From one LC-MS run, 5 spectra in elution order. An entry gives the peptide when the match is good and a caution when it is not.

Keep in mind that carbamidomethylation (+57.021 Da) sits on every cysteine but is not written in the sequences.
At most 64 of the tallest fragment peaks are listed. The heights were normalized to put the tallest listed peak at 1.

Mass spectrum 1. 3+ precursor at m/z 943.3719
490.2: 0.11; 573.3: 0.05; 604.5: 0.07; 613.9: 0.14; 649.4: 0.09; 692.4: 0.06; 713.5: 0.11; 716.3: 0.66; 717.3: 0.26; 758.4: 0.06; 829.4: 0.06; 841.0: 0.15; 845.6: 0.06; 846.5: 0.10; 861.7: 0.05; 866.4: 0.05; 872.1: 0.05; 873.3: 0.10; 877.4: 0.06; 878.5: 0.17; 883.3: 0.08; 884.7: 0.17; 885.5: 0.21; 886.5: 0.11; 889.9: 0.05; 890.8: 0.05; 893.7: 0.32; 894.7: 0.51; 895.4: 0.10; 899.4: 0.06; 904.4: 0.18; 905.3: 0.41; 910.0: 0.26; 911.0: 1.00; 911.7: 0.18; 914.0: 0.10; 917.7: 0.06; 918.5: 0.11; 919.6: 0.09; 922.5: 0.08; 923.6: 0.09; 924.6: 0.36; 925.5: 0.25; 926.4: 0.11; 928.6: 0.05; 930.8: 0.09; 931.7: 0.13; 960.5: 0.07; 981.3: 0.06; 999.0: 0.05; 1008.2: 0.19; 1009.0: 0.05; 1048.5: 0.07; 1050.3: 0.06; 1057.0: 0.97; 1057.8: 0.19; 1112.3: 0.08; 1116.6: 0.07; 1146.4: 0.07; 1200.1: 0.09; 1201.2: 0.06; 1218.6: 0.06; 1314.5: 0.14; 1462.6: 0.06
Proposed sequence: DGEQS[+79.9663]PSEAS[+79.9663]PSAQAGPENIPEPMSR
Est. probability: 0.85
Not ruled out: other, probability 0.15
Calculated mass: 2827.1045 Da
Backbone bonds with an ion: 11 of 25
Protein: Trafficking protein particle complex subunit 12 (Trappc12, Q8K2L8)
Residues: 6-31
Interpreted peaks:
490.2: 0.11 "y4"; 573.3: 0.05 "unknown"; 604.5: 0.07 "unknown"; 613.9: 0.14 "y11 2+"; 649.4: 0.09 "y12 2+"; 692.4: 0.06 "unknown"; 713.5: 0.11 "y13 2+"; 716.3: 0.66 "y6"; 717.3: 0.26 "unknown"; 758.4: 0.06 "unknown"; 829.4: 0.06 "y7"; 841.0: 0.15 "y16 2+"; 845.6: 0.06 "unknown"; 846.5: 0.10 "unknown"; 861.7: 0.05 "unknown"; 866.4: 0.05 "unknown"; 872.1: 0.05 "unknown"; 873.3: 0.10 "unknown"; 877.4: 0.06 "unknown"; 878.5: 0.17 "unknown"; 883.3: 0.08 "b9-H3PO4"; 884.7: 0.17 "unknown"; 885.5: 0.21 "unknown"; 886.5: 0.11 "unknown"; 889.9: 0.05 "unknown"; 890.8: 0.05 "unknown"; 893.7: 0.32 "unknown"; 894.7: 0.51 "b18-H3PO4 2+"; 895.4: 0.10 "unknown"; 899.4: 0.06 "unknown"; 904.4: 0.18 "unknown"; 905.3: 0.41 "unknown"; 910.0: 0.26 "unknown"; 911.0: 1.00 "p-H3PO4 3+"; 911.7: 0.18 "unknown"; 914.0: 0.10 "unknown"; 917.7: 0.06 "unknown"; 918.5: 0.11 "unknown"; 919.6: 0.09 "unknown"; 922.5: 0.08 "unknown"; 923.6: 0.09 "unknown"; 924.6: 0.36 "y17 2+"; 925.5: 0.25 "unknown"; 926.4: 0.11 "unknown"; 928.6: 0.05 "unknown"; 930.8: 0.09 "unknown"; 931.7: 0.13 "unknown"; 960.5: 0.07 "unknown"; 981.3: 0.06 "b9"; 999.0: 0.05 "unknown"; 1008.2: 0.19 "b20-H3PO4 2+"; 1009.0: 0.05 "unknown"; 1048.5: 0.07 "unknown"; 1050.3: 0.06 "b10-H3PO4"; 1057.0: 0.97 "b20 2+"; 1057.8: 0.19 "unknown"; 1112.3: 0.08 "unknown"; 1116.6: 0.07 "y21 2+"; 1146.4: 0.07 "unknown"; 1200.1: 0.09 "y22 2+"; 1201.2: 0.06 "unknown"; 1218.6: 0.06 "b23 2+"; 1314.5: 0.14 "b12-H2O"; 1462.6: 0.06 "unknown"

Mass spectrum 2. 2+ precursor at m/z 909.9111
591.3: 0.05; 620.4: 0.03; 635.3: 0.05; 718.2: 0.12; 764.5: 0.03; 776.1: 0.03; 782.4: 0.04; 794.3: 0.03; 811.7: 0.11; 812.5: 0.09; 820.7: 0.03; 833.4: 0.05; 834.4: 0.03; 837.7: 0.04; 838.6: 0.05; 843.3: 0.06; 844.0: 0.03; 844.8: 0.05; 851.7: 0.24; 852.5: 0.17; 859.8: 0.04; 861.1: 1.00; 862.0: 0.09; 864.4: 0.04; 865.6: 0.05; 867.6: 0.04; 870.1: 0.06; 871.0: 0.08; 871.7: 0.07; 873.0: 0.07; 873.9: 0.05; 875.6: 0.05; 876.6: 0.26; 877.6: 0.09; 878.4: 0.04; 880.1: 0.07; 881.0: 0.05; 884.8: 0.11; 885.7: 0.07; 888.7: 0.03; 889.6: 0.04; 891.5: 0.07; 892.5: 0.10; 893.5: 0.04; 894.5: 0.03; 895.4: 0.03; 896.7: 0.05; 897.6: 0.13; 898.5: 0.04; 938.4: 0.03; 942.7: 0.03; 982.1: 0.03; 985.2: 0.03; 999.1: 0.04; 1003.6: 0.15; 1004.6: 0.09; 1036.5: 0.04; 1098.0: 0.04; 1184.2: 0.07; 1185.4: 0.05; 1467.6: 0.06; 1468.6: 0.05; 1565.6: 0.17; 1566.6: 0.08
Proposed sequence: unknown

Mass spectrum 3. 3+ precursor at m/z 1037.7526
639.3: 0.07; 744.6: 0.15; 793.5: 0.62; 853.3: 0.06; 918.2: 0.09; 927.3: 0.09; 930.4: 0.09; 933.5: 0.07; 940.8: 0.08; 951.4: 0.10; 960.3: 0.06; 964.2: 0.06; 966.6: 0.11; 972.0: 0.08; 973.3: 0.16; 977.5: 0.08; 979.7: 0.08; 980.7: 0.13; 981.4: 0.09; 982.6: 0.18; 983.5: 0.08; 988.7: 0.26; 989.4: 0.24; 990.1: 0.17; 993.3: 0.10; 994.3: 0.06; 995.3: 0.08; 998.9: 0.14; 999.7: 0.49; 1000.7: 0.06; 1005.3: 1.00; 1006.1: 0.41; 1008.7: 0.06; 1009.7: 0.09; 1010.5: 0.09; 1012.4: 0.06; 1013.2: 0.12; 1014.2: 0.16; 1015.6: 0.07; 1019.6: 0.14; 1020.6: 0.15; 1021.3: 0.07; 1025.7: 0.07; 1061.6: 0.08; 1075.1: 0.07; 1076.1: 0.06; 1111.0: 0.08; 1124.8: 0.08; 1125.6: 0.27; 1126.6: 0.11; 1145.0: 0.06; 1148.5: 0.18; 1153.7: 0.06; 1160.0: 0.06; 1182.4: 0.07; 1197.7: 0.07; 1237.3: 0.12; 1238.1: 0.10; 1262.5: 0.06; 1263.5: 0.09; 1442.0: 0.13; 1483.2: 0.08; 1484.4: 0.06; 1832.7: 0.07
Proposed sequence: SLFLEQSSAGQYTNSDEEDGY[+79.9663]AS[+79.9663]PEVK
Est. probability: 0.30
Not ruled out: SLFLEQSSAGQYTNS[+79.9663]DEEDGYAS[+79.9663]PEVK, probability 0.30; SLFLEQSSAGQYT[+79.9663]NSDEEDGYAS[+79.9663]PEVK, probability 0.15; SLFLEQSSAGQY[+79.9663]TNSDEEDGYAS[+79.9663]PEVK, probability 0.05; other, probability 0.20
The site of the modification is ambiguous.
Protein: RIMS-binding protein 2 (Rimbp2, Q80U40)
Residues: 706-732
Interpreted peaks for the first candidate:
639.3: 0.07 "y5"; 744.6: 0.15 "y13-H3PO4 2+"; 793.5: 0.62 "y13 2+"; 853.3: 0.06 "unknown"; 918.2: 0.09 "unknown"; 927.3: 0.09 "unknown"; 930.4: 0.09 "unknown"; 933.5: 0.07 "y16-H3PO4 2+"; 940.8: 0.08 "unknown"; 951.4: 0.10 "unknown"; 960.3: 0.06 "unknown"; 964.2: 0.06 "unknown"; 966.6: 0.11 "unknown"; 972.0: 0.08 "unknown"; 973.3: 0.16 "unknown"; 977.5: 0.08 "unknown"; 979.7: 0.08 "unknown"; 980.7: 0.13 "unknown"; 981.4: 0.09 "unknown"; 982.6: 0.18 "y16 2+"; 983.5: 0.08 "unknown"; 988.7: 0.26 "unknown"; 989.4: 0.24 "unknown"; 990.1: 0.17 "unknown"; 993.3: 0.10 "y8-NH3"; 994.3: 0.06 "y8-NH3 isotope"; 995.3: 0.08 "unknown"; 998.9: 0.14 "unknown"; 999.7: 0.49 "unknown"; 1000.7: 0.06 "unknown"; 1005.3: 1.00 "p-H3PO4 3+"; 1006.1: 0.41 "unknown"; 1008.7: 0.06 "unknown"; 1009.7: 0.09 "unknown"; 1010.5: 0.09 "y8"; 1012.4: 0.06 "unknown"; 1013.2: 0.12 "unknown"; 1014.2: 0.16 "unknown"; 1015.6: 0.07 "unknown"; 1019.6: 0.14 "unknown"; 1020.6: 0.15 "b10"; 1021.3: 0.07 "unknown"; 1025.7: 0.07 "unknown"; 1061.6: 0.08 "y19-H3PO4 2+"; 1075.1: 0.07 "y18 2+"; 1076.1: 0.06 "unknown"; 1111.0: 0.08 "unknown"; 1124.8: 0.08 "unknown"; 1125.6: 0.27 "y9"; 1126.6: 0.11 "y9 isotope"; 1145.0: 0.06 "y20-H2O 2+"; 1148.5: 0.18 "b11"; 1153.7: 0.06 "unknown"; 1160.0: 0.06 "unknown"; 1182.4: 0.07 "unknown"; 1197.7: 0.07 "y21 2+"; 1237.3: 0.12 "b22 2+"; 1238.1: 0.10 "unknown"; 1262.5: 0.06 "unknown"; 1263.5: 0.09 "unknown"; 1442.0: 0.13 "unknown"; 1483.2: 0.08 "b26 2+"; 1484.4: 0.06 "unknown"; 1832.7: 0.07 "unknown"

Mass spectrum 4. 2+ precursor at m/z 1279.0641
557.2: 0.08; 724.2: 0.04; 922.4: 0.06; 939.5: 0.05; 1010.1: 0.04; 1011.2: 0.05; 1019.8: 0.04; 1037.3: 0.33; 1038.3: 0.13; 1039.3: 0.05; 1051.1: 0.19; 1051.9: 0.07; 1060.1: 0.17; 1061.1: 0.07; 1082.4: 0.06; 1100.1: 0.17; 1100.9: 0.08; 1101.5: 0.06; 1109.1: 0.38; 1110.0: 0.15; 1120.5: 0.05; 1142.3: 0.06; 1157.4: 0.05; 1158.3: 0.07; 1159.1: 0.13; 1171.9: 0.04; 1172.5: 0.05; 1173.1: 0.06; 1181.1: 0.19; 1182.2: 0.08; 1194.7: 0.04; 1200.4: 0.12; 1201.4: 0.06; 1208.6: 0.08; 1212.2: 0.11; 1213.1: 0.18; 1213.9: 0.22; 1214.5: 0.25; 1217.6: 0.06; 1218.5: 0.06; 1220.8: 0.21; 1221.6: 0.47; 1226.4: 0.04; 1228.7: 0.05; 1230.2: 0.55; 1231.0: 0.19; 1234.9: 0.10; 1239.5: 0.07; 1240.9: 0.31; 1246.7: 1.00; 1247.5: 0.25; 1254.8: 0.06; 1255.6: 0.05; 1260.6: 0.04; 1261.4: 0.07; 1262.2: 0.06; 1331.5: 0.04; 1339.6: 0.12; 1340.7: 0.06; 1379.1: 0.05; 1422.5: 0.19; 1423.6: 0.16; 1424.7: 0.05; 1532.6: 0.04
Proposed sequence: LQVPTPEEMSNLT[+79.9663]PESS[+79.9663]PELAK
Est. probability: 0.85
Not ruled out: LQVPTPEEMSNLT[+79.9663]PES[+79.9663]SPELAK, probability 0.10
The site of the modification is ambiguous.
Calculated mass: 2556.1108 Da
Backbone bonds with an ion: 8 of 21
Protein: Serine/threonine-protein kinase BRSK2 (Brsk2, Q69Z98)
Residues: 498-519
Interpreted peaks for the first candidate:
557.2: 0.08 "y5"; 724.2: 0.04 "y6"; 922.4: 0.06 "y8-H2O"; 939.5: 0.05 "y9-H3PO4"; 1010.1: 0.04 "y17 2+"; 1011.2: 0.05 "unknown"; 1019.8: 0.04 "unknown"; 1037.3: 0.33 "y9"; 1038.3: 0.13 "y9 isotope"; 1039.3: 0.05 "unknown"; 1051.1: 0.19 "unknown"; 1051.9: 0.07 "unknown"; 1060.1: 0.17 "y19-H3PO4 2+"; 1061.1: 0.07 "unknown"; 1082.4: 0.06 "unknown"; 1100.1: 0.17 "y19-H2O 2+"; 1100.9: 0.08 "unknown"; 1101.5: 0.06 "unknown"; 1109.1: 0.38 "y19 2+"; 1110.0: 0.15 "unknown"; 1120.5: 0.05 "y10-H3PO4"; 1142.3: 0.06 "unknown"; 1157.4: 0.05 "unknown"; 1158.3: 0.07 "unknown"; 1159.1: 0.13 "unknown"; 1171.9: 0.04 "unknown"; 1172.5: 0.05 "unknown"; 1173.1: 0.06 "unknown"; 1181.1: 0.19 "unknown"; 1182.2: 0.08 "unknown"; 1194.7: 0.04 "unknown"; 1200.4: 0.12 "y10-H2O"; 1201.4: 0.06 "unknown"; 1208.6: 0.08 "b11-H2O"; 1212.2: 0.11 "unknown"; 1213.1: 0.18 "unknown"; 1213.9: 0.22 "unknown"; 1214.5: 0.25 "unknown"; 1217.6: 0.06 "unknown"; 1218.5: 0.06 "unknown"; 1220.8: 0.21 "unknown"; 1221.6: 0.47 "unknown"; 1226.4: 0.04 "b11"; 1228.7: 0.05 "unknown"; 1230.2: 0.55 "p-H3PO4 2+"; 1231.0: 0.19 "unknown"; 1234.9: 0.10 "unknown"; 1239.5: 0.07 "unknown"; 1240.9: 0.31 "unknown"; 1246.7: 1.00 "unknown"; 1247.5: 0.25 "unknown"; 1254.8: 0.06 "unknown"; 1255.6: 0.05 "unknown"; 1260.6: 0.04 "unknown"; 1261.4: 0.07 "unknown"; 1262.2: 0.06 "unknown"; 1331.5: 0.04 "y11"; 1339.6: 0.12 "b12"; 1340.7: 0.06 "b12 isotope"; 1379.1: 0.05 "unknown"; 1422.5: 0.19 "unknown"; 1423.6: 0.16 "unknown"; 1424.7: 0.05 "unknown"; 1532.6: 0.04 "y13"

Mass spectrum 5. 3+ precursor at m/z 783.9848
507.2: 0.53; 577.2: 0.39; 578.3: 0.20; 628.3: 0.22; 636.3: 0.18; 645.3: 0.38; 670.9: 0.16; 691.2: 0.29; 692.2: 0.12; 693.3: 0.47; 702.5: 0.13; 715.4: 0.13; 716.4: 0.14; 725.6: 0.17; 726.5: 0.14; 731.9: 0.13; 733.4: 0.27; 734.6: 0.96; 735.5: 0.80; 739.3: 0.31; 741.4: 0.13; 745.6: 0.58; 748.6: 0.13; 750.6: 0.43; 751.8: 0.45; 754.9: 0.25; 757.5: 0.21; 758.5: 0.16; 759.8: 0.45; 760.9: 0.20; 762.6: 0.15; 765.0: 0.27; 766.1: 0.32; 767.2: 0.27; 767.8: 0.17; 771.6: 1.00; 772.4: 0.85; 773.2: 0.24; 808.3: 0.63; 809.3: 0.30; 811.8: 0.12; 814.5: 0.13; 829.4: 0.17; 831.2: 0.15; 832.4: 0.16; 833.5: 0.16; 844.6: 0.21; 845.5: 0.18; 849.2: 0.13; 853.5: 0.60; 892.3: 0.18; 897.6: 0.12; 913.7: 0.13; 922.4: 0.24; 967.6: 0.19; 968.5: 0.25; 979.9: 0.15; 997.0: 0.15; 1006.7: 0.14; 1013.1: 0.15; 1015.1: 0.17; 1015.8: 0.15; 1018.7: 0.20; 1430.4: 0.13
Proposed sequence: SNISGWWSS[+79.9663]DDNLDGEGGAFR
Est. probability: 0.45
Not ruled out: SNISGWWS[+79.9663]SDDNLDGEGGAFR, probability 0.45
The site of the modification is ambiguous.
Protein: Disks large-associated protein 4 (Dlgap4, B1AZP2)
Residues: 199-219
Interpreted peaks for the first candidate:
507.2: 0.53 "y5"; 577.2: 0.39 "unknown"; 578.3: 0.20 "unknown"; 628.3: 0.22 "b6-NH3"; 636.3: 0.18 "y6"; 645.3: 0.38 "b6"; 670.9: 0.16 "unknown"; 691.2: 0.29 "unknown"; 692.2: 0.12 "unknown"; 693.3: 0.47 "y7"; 702.5: 0.13 "unknown"; 715.4: 0.13 "b12 2+"; 716.4: 0.14 "unknown"; 725.6: 0.17 "unknown"; 726.5: 0.14 "unknown"; 731.9: 0.13 "unknown"; 733.4: 0.27 "unknown"; 734.6: 0.96 "unknown"; 735.5: 0.80 "unknown"; 739.3: 0.31 "unknown"; 741.4: 0.13 "unknown"; 745.6: 0.58 "unknown"; 748.6: 0.13 "unknown"; 750.6: 0.43 "unknown"; 751.8: 0.45 "unknown"; 754.9: 0.25 "unknown"; 757.5: 0.21 "unknown"; 758.5: 0.16 "unknown"; 759.8: 0.45 "unknown"; 760.9: 0.20 "unknown"; 762.6: 0.15 "unknown"; 765.0: 0.27 "unknown"; 766.1: 0.32 "unknown"; 767.2: 0.27 "unknown"; 767.8: 0.17 "unknown"; 771.6: 1.00 "b13 2+"; 772.4: 0.85 "unknown"; 773.2: 0.24 "unknown"; 808.3: 0.63 "y8"; 809.3: 0.30 "y8 isotope"; 811.8: 0.12 "unknown"; 814.5: 0.13 "unknown"; 829.4: 0.17 "b14 2+"; 831.2: 0.15 "b7"; 832.4: 0.16 "unknown"; 833.5: 0.16 "unknown"; 844.6: 0.21 "unknown"; 845.5: 0.18 "unknown"; 849.2: 0.13 "unknown"; 853.5: 0.60 "y15 2+"; 892.3: 0.18 "unknown"; 897.6: 0.12 "y16-H3PO4 2+"; 913.7: 0.13 "unknown"; 922.4: 0.24 "b16 2+"; 967.6: 0.19 "unknown"; 968.5: 0.25 "unknown"; 979.9: 0.15 "unknown"; 997.0: 0.15 "unknown"; 1006.7: 0.14 "unknown"; 1013.1: 0.15 "unknown"; 1015.1: 0.17 "b19 2+"; 1015.8: 0.15 "unknown"; 1018.7: 0.20 "y18 2+"; 1430.4: 0.13 "unknown"

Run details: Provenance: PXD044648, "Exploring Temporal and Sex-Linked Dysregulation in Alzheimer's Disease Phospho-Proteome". Derived from Mus musculus. Sample details: material: hippocampus; time: 9 months of age; extract: TiO2-enriched phosphopeptides. The digest was prepared with trypsin. Which instrument and fragmentation? LTQ Orbitrap Elite and CID. Fragment m/z values are accurate only to about 0.5.